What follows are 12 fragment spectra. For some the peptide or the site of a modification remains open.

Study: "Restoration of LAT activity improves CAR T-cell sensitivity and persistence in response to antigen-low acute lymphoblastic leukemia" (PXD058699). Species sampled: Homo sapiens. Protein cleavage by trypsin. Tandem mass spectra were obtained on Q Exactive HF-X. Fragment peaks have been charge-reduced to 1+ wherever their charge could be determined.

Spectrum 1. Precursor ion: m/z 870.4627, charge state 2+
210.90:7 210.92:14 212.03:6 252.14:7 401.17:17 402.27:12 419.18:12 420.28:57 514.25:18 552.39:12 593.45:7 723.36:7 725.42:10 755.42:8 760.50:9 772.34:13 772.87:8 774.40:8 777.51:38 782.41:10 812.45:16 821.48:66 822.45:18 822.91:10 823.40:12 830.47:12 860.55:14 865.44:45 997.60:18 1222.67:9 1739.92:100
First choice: STETILHT(ph)PQK(+4)PTAK(+4) [strong, 90%]
Precursor mass error: +0.1 ppm
Explained intensity: 72%
Bonds covered: 5 of 14
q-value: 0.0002
Organism: Homo sapiens
Observed mass: 1738.911 Da
Identified fragments:
401.17 b4-H2O
402.27 y4-H2O
419.18 b4
420.28 y4
514.25 b5-H2O
552.39 y5
777.51 y7
782.41 b7
821.48 prec-H3PO4++
860.55 y8-H3PO4
865.44 b8-H3PO4
997.60 y9-H3PO4
1222.67 b11-H3PO4
1739.92 prec

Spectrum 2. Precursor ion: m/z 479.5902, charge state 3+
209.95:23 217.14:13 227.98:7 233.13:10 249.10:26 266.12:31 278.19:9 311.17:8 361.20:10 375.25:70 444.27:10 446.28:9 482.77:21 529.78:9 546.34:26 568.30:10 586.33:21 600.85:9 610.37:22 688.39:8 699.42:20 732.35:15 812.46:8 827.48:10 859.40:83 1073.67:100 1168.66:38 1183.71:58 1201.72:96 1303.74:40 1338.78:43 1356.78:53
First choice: HQLGPSLR(+6)S(ph)PPR(+6) [strong, 85%] / HQLGPS(ph)LR(+6)SPPR(+6) [very weak, 5%]
Positional isomers that this scan does not fully resolve.
Precursor mass error: -0.0 ppm
Explained intensity: 44%
Bonds covered: 4 of 11
Organism: Homo sapiens
Observed mass: 1435.749 Da
Identified fragments for the first candidate:
249.10 b2-NH3
266.12 b2
278.19 y2
361.20 b3-H2O
375.25 y3
444.27 y4-H3PO4
482.77 b9-H3PO4++
529.78 y9++
586.33 y10++
1073.67 y10-H3PO4
1201.72 y11-H3PO4

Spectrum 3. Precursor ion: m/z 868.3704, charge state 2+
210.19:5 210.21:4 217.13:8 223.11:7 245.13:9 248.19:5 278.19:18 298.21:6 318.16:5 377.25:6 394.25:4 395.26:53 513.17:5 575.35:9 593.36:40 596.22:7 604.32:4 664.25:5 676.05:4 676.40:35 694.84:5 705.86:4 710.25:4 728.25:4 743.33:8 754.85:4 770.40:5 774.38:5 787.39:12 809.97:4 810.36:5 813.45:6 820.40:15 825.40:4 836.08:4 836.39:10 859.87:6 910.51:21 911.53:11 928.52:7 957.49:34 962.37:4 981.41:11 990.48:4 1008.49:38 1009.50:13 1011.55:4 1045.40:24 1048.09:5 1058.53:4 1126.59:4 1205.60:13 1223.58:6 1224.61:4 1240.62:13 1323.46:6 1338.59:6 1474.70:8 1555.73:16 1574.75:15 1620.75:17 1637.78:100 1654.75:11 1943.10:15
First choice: YSM(ox)DNTPHT(ph)PTPFK(+4) [very strong, 98%]
Precursor mass error: +0.0 ppm
Explained intensity: 44%
Bonds covered: 8 of 13
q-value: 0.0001
Organism: Homo sapiens
Observed mass: 1734.726 Da
Identified fragments:
217.13 internal-PF-CO
223.11 a2
245.13 internal-PF
298.21 y2
395.26 y3
513.17 b4
575.35 y5-H2O
593.36 y5
676.40 y6-H3PO4
710.25 b6-H2O
728.25 b6
743.33 y12++
774.38 y6
813.45 y7-H3PO4
910.51 y8-H3PO4
962.37 b8
990.48 y8-H2O
1008.49 y8
1011.55 y9-H3PO4
1045.40 b9-H3PO4
1223.58 y10
1240.62 y11-H3PO4
1323.46 b11-H2O
1338.59 y11
1474.70 y13-H3PO4

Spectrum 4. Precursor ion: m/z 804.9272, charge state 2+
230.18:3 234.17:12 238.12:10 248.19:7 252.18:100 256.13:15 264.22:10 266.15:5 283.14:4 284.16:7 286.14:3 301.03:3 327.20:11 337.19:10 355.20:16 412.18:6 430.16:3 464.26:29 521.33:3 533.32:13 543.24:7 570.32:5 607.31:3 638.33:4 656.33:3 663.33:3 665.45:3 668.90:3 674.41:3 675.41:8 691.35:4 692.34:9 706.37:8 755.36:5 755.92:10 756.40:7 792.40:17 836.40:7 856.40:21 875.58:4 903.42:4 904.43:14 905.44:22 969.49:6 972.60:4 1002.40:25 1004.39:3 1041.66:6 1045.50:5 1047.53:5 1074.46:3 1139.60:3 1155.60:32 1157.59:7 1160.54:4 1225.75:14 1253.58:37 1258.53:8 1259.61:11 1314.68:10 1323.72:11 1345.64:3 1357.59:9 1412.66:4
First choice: GVEPSPS(ph)PIK(+4)PGDIK(+4) [weak, 55%]
Observed mass: 1607.840 Da
Identified fragments:
264.22 y2
286.14 b3
521.33 y10-H3PO4++
533.32 y5
570.32 y10++
665.45 y6
875.58 y8
1041.66 y10-H3PO4
1225.75 y12-H3PO4
1323.72 y12
1345.64 b13

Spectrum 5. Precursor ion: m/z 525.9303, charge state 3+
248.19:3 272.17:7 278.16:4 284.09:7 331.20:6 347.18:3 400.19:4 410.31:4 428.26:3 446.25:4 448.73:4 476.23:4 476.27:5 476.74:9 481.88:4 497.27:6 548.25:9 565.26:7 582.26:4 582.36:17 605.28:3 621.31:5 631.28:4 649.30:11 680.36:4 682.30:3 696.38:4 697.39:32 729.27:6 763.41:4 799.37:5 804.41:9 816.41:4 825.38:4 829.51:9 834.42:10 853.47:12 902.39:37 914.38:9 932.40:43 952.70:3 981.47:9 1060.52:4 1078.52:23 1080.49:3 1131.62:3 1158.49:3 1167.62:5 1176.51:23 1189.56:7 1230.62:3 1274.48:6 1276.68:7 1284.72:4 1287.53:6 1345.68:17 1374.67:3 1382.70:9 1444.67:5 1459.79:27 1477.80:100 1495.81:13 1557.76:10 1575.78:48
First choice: R(+6)DS(ph)SGGTK(+4)DGDR(+6)PK(+4) [strong, 85%] / R(+6)DSS(ph)GGTK(+4)DGDR(+6)PK(+4) [very weak, 15%]
Positional isomers that this scan does not fully resolve.
Precursor mass error: -0.1 ppm
Explained intensity: 24%
Bonds covered: 7 of 13
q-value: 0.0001
Organism: Homo sapiens
Observed mass: 1574.769 Da
Identified fragments for the first candidate:
248.19 y2
278.16 b2
347.18 b3-H3PO4
410.31 y3
448.73 b9-H3PO4++
548.25 b6-H3PO4
582.36 y5
649.30 b7-H3PO4
680.36 y6-NH3
697.39 y6
729.27 b7-H2O
829.51 y7
1131.62 y11
1230.62 b12-H3PO4
1575.78 prec

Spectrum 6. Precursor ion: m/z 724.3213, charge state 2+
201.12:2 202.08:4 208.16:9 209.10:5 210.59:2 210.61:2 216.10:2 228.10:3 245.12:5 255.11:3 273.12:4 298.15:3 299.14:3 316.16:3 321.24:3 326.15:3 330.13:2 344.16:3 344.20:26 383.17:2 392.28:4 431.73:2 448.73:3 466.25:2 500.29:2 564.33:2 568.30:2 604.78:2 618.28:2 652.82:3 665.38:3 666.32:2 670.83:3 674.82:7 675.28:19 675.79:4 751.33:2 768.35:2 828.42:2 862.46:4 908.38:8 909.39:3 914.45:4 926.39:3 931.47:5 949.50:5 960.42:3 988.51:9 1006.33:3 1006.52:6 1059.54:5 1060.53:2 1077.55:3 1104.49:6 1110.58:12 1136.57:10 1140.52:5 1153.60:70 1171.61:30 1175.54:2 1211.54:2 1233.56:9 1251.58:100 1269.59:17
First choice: GSGAAGSS(ph)QTGDALGK(+4) [moderate, 80%] / GSGAAGS(ph)SQTGDALGK(+4) [very weak, 5%]
Positional isomers that this scan does not fully resolve.
Organism: Homo sapiens
Observed mass: 1446.628 Da
Identified fragments for the first candidate:
202.08 b3
208.16 y2
245.12 a4
255.11 b4-H2O
273.12 b4
316.16 a5
321.24 y3
326.15 b5-H2O
344.16 b5
383.17 b6-H2O
392.28 y4
431.73 y9-H3PO4++
564.33 y6
665.38 y7
862.46 y9-H3PO4
949.50 y10-H3PO4
1006.52 y11-H3PO4
1077.55 y12-H3PO4
1104.49 y11
1175.54 y12

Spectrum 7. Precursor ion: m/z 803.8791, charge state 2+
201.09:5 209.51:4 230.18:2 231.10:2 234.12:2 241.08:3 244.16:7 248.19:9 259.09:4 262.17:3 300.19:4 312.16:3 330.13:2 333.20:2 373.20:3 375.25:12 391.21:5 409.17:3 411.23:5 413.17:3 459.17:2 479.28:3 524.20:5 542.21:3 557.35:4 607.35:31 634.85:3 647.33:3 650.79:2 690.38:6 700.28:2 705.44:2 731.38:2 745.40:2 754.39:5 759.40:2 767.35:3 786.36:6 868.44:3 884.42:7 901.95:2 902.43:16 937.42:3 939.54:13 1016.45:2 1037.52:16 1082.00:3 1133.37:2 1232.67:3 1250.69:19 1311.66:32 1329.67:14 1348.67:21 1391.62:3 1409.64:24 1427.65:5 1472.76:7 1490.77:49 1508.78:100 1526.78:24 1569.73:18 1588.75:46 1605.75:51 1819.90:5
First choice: EEPVDSR(+6)T(ph)PVTER(+6) [weak, 60%] / EEPVDS(ph)R(+6)TPVTER(+6) [very weak, 10%]
Positional isomers that this scan does not fully resolve.
Observed mass: 1605.744 Da
Identified fragments for the first candidate:
231.10 a2
241.08 b2-H2O
259.09 b2
312.16 internal-PVD
411.23 y3
607.35 y5
902.43 b8-H3PO4
939.54 y8-H3PO4
1037.52 y8
1250.69 y11-H3PO4
1348.67 y11

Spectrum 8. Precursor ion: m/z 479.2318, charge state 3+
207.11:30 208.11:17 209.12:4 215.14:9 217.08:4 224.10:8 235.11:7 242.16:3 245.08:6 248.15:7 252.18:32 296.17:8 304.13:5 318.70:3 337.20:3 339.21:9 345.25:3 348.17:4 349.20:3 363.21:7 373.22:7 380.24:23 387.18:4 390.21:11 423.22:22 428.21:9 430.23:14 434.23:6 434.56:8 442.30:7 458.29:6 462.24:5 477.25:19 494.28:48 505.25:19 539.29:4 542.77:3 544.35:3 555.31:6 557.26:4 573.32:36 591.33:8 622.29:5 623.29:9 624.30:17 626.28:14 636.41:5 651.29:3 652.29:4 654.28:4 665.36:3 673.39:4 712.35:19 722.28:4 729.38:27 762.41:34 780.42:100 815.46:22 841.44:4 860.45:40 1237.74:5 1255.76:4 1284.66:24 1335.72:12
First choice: ELK(+4)TDS(ph)SPNQAR(+6) [very weak, 25%] / ELK(+4)TDSS(ph)PNQAR(+6) [very weak, 25%] / ELK(+4)T(ph)DSSPNQAR(+6) [very weak, 15%]
Positional isomers that this scan does not fully resolve.
Observed mass: 1434.674 Da
Identified fragments for the first candidate:
215.14 a2
252.18 y2
296.17 b5++
349.20 internal-K(+4)TD
363.21 y3-NH3
380.24 y3
458.29 b4-H2O
477.25 y4-NH3
494.28 y4
573.32 b5-H2O
591.33 b5

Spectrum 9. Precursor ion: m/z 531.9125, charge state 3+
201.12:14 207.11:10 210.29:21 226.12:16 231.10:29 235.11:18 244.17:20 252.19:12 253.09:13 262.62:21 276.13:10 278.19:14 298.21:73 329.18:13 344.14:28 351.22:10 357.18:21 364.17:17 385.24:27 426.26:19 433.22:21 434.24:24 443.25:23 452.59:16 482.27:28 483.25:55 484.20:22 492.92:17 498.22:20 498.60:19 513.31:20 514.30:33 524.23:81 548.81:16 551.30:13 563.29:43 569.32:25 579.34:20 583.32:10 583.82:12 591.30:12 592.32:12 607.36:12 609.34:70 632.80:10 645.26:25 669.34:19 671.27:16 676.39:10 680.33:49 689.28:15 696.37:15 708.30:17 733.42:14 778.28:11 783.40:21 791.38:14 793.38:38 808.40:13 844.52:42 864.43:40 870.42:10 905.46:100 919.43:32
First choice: R(+6)T(ph)PTM(ox)PQEEAAEK(+4) [very strong, 98%]
Precursor mass error: +0.4 ppm
Explained intensity: 22%
Bonds covered: 5 of 12
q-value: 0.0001
Organism: Homo sapiens
Observed mass: 1592.716 Da
Identified fragments:
262.62 b4-H2O++
344.14 b2
351.22 y3
484.20 internal-PQEE
524.23 b4-H2O
551.30 y5
591.30 b5-H3PO4
671.27 b5-H2O
689.28 b5
791.38 y7-NH3
808.40 y7
905.46 y8

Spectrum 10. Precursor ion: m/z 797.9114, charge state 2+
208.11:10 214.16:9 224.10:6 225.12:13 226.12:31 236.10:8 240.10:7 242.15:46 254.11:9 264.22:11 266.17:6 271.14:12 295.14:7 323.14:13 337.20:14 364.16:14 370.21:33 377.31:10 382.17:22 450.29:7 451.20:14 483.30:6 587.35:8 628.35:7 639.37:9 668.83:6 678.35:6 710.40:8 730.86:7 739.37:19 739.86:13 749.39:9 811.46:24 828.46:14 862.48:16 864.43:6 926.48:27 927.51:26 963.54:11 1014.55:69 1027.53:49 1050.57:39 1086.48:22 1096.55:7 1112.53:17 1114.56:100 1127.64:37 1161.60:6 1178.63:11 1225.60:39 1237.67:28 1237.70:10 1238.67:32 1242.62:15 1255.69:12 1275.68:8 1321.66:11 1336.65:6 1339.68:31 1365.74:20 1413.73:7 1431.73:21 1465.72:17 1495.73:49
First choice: LQQLSVS(ph)ATHLADK(+4) [moderate, 75%] / LQQLSVSAT(ph)HLADK(+4) [very weak, 25%]
Positional isomers that this scan does not fully resolve.
Organism: Homo sapiens
Observed mass: 1593.808 Da
Identified fragments for the first candidate:
214.16 a2
225.12 b2-NH3
242.15 b2
266.17 y2
337.20 y3
370.21 b3
450.29 y4
483.30 b4
587.35 y5
628.35 y12-H3PO4++
668.83 y12-NH3++
828.46 y8-H3PO4
1014.55 y10-H3PO4
1112.53 y10
1127.64 y11-H3PO4
1255.69 y12-H3PO4
1336.65 y12-NH3

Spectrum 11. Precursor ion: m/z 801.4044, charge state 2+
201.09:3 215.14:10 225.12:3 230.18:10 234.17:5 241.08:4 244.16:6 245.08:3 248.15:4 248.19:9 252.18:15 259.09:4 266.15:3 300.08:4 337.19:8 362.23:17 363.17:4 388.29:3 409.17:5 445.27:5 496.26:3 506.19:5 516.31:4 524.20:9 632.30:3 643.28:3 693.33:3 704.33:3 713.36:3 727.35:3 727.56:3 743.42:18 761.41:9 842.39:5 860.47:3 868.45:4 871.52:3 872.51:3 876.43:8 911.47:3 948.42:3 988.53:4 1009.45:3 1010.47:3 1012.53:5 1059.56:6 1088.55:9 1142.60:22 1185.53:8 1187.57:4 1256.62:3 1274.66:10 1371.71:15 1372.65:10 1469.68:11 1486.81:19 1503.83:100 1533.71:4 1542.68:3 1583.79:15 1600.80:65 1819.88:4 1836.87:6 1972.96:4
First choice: K(+4)PSVSEEVQAT(ph)PNK(+4) [very strong, 99%]
Precursor mass error: -0.4 ppm
Explained intensity: 21%
Bonds covered: 6 of 13
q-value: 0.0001
Organism: Homo sapiens
Observed mass: 1600.794 Da
Identified fragments:
230.18 b2
362.23 y3
445.27 y4-H3PO4
516.31 y5-H3PO4
860.47 b8
988.53 b9
1059.56 b10
1088.55 y10-H3PO4
1142.60 b11-H3PO4
1274.66 y12-H3PO4
1371.71 y13-H3PO4
1469.68 y13

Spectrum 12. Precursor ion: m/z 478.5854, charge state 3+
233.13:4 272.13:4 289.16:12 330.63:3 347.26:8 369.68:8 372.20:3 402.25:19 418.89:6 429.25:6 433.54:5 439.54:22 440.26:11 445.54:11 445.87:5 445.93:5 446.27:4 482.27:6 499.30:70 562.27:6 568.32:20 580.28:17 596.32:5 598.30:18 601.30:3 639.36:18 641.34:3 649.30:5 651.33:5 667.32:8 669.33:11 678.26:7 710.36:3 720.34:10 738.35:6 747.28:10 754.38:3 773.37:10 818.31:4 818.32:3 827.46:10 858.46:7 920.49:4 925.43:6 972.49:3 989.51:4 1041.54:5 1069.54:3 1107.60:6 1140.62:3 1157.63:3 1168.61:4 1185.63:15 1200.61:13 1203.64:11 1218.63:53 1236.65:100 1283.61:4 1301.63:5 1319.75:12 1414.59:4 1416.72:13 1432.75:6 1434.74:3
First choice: K(+4)EDK(+4)PEGQS(ph)PVK(+4) [very weak, 35%]
Observed mass: 1432.734 Da
Identified fragments:
347.26 y3
445.93 prec-H3PO4+++
827.46 y8-H3PO4
920.49 b8
925.43 y8
989.51 b9-H3PO4
1185.63 b11-H3PO4
1203.64 y11-H3PO4
1283.61 b11
1301.63 y11